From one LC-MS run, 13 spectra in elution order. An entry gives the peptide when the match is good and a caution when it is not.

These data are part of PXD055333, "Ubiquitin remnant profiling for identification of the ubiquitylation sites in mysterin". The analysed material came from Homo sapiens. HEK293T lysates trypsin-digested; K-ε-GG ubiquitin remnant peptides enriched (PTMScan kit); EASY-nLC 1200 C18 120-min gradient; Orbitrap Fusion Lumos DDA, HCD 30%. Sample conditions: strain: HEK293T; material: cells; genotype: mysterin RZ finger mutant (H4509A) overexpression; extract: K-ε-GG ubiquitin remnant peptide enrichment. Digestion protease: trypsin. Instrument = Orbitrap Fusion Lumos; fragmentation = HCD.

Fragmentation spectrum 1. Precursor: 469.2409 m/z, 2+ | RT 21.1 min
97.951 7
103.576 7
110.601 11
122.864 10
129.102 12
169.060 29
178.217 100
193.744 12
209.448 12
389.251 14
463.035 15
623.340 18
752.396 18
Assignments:
y2 389.251
y4 623.340
y5 752.396
y1-H2O 129.102
b2-NH3 169.060
Peptide: GQESFK(+114.04)K (prob. 95%)
Modified residues: a diglycine remnant of ubiquitin on K6 | Monoisotopic mass: 936.4665 Da | Order not shown by the fragments: G1-Q2, S4-F5, K6-K7

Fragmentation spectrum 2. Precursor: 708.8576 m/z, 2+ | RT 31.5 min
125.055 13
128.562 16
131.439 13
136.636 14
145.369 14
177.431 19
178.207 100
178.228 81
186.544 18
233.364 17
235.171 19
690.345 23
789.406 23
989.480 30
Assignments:
y6 690.345
y7 789.406
y9 989.480
Peptide: GK(+114.04)QAEVANQETK (prob. 90%)
Modified residues: a diglycine remnant of ubiquitin on K2 | Monoisotopic mass: 1415.7005 Da | Order not shown by the fragments: G1-Q3, A4-E5, A7-K12

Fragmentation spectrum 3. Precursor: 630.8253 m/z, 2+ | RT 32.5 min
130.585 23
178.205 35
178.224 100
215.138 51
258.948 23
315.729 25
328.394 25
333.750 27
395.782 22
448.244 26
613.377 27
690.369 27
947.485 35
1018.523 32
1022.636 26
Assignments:
y4 448.244
y5 690.369
y7 947.485
y8 1018.523
a2 215.138
Peptide: ELAEQK(+114.04)ATEK (prob. 90%)
Modified residues: a diglycine remnant of ubiquitin on K6 | Monoisotopic mass: 1259.6357 Da | Order not shown by the fragments: E1-L2, E4-Q5, A7-K10

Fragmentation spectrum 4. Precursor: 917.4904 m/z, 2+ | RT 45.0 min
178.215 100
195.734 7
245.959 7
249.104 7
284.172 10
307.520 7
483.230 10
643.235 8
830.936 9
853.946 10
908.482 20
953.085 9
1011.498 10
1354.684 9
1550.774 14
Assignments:
y2 284.172
b4 483.230
b8 1011.498
b10 1354.684
y13-NH3^2 830.936
parent-H2O^2 908.482
Peptide: RNPDTQWITK(+114.04)PVHK (prob. 90%)
Modified residues: a diglycine remnant of ubiquitin on K10 | Monoisotopic mass: 1832.9646 Da | Order not shown by the fragments: R1-D4, T5-I8, T9-K10, P11-V12, H13-K14

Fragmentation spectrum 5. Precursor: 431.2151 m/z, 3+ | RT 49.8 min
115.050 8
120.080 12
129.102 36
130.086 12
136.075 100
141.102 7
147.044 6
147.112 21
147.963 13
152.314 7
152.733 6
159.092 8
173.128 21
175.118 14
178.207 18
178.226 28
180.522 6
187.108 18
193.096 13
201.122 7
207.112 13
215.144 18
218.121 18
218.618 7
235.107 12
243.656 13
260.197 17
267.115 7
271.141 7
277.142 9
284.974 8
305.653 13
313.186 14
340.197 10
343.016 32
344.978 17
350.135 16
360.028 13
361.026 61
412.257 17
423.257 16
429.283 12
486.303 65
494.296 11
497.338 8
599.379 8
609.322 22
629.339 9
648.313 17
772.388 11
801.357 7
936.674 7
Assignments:
y1 147.112
y2 260.197
y3 423.257
y4 494.296
y5 609.322
y6 772.388
y1-H2O 129.102
y1-NH3 130.086
int. YDA 350.135
imm. Y 136.075
Peptide: GK(+114.04)GYYDAYLK (prob. 99%)
Modified residues: a diglycine remnant of ubiquitin on K2 | Monoisotopic mass: 1290.6245 Da | Order not shown by the fragments: G1-Y4

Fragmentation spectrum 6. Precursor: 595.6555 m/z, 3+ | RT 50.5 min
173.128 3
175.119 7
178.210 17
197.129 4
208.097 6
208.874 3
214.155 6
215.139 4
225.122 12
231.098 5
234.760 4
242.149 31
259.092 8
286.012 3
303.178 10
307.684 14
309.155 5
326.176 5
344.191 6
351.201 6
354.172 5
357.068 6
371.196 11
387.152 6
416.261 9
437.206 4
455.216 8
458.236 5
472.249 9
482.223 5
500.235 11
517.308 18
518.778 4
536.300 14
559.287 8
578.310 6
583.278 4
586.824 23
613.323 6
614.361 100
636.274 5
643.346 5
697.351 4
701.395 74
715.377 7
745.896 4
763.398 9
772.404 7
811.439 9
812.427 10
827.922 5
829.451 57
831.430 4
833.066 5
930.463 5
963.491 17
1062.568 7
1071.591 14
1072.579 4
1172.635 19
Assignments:
y1 175.119
y2 303.178
y3 416.261
y4 517.308
y5 614.361
y5^2 307.684
y6 701.395
y6^2 351.201
y7 829.451
y8 1071.591
y8^2 536.300
y9 1172.635
y9^2 586.824
y12^2 772.404
b2 242.149
b3 371.196
b4 500.235
b5 613.323
y7-H2O 811.439
y7-NH3 812.427
y9-NH3^2 578.310
y12-H2O^2 763.398
y13-NH3^2 827.922
b2-NH3 225.122
b4-H2O 482.223
a2 214.155
int. IT-H2O 197.129
int. IT 215.139
int. EE-CO 231.098
int. EE 259.092
int. TK(+114.04) 344.191
int. QEE 387.152
int. K(+114.04)QS 458.236
int. TK(+114.04)Q 472.249
int. TK(+114.04)QS 559.287
Peptide: LQEEITK(+114.04)QSPTLQR (prob. 99%)
Modified residues: a diglycine remnant of ubiquitin on K7 | Monoisotopic mass: 1783.9428 Da | Order not shown by the fragments: L1-Q2

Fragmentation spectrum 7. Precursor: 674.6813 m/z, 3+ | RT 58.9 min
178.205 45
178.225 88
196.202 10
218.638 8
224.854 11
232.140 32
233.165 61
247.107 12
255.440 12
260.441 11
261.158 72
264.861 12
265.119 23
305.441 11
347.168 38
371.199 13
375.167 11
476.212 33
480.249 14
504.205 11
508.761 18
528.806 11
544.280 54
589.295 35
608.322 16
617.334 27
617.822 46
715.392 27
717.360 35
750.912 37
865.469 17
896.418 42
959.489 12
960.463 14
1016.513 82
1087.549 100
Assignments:
y1 261.158
y4 589.295
y9^2 608.322
y11^2 715.392
y12^2 750.912
y14^2 865.469
b4-H2O 504.205
a2 265.119
Peptide: EYTQATIYVHKVVDNK(+114.04) (prob. 80%) or EYTQATIYVHK(+114.04)VVDNK (prob. 10%)

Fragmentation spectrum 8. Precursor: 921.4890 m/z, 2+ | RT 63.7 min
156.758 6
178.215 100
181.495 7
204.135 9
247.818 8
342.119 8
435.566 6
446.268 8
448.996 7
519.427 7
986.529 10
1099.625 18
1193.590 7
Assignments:
y2 204.135
y3 446.268
y8 986.529
y9 1099.625
Peptide: EGDLTNLLQNQAVK(+114.04)GK (prob. 90%)
Modified residues: a diglycine remnant of ubiquitin on K14 | Monoisotopic mass: 1840.9643 Da | Order not shown by the fragments: E1-L7, Q9-V13, G15-K16

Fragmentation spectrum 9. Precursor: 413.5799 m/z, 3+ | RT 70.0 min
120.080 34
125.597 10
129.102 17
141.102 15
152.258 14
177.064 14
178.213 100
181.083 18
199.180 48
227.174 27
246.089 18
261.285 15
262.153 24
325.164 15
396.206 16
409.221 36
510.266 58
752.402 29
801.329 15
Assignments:
y2 262.153
y3 409.221
y4 510.266
y5 752.402
b2 227.174
a2 199.180
imm. F 120.080
Peptide: LLLFK(+114.04)TFSR (prob. 99%)
Modified residues: a diglycine remnant of ubiquitin on K5 | Monoisotopic mass: 1237.7183 Da | Order not shown by the fragments: L3-F4, S8-R9

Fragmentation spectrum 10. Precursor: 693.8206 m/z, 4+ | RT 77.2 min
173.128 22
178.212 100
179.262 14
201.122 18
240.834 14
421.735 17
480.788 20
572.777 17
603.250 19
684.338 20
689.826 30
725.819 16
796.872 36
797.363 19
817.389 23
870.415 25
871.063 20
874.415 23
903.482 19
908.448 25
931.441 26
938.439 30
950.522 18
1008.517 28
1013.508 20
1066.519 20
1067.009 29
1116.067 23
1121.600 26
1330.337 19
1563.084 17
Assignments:
y6 684.338
y8 1013.508
y9^2 572.777
y11^2 689.826
y13^2 796.872
y16^2 938.439
Peptide: FFGPGEFDPSVDVYAMK(+114.04)SHESSPK (prob. 80%) or FFGPGEFDPSVDVYAMKSHESSPK(+114.04) (prob. 10%)

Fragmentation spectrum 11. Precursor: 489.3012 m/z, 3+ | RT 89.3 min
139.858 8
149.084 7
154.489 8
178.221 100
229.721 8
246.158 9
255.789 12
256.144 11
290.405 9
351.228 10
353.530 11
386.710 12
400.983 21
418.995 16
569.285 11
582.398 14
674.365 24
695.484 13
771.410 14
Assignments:
y2 246.158
y5 674.365
y6 771.410
b4 582.398
b5 695.484
Peptide: LK(+114.04)LLLPWLEAR (prob. 90%)
Modified residues: a diglycine remnant of ubiquitin on K2 | Monoisotopic mass: 1464.8817 Da | Order not shown by the fragments: L1-L4, W7-E9, A10-R11

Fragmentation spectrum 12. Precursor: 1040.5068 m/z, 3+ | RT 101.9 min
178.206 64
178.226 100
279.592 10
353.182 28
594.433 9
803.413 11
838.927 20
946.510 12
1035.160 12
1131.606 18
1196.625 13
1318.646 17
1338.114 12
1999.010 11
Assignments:
y13^2 803.413
y14^2 838.927
y19^2 1196.625
y21^2 1318.646
b3 353.182
Peptide: (-17.03)-QLQMDEMK(+114.04)QTIAKQEEDLETMTILR (prob. 60%)

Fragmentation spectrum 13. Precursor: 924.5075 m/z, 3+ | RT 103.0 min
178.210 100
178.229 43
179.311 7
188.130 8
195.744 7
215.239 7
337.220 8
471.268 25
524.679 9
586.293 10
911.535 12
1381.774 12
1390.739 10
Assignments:
y4 471.268
y5 586.293
y8 911.535
y11 1381.774
b12 1390.739
Peptide: AYVRDPYALDLIDK(+114.04)LLVLDPAQR (prob. 60%)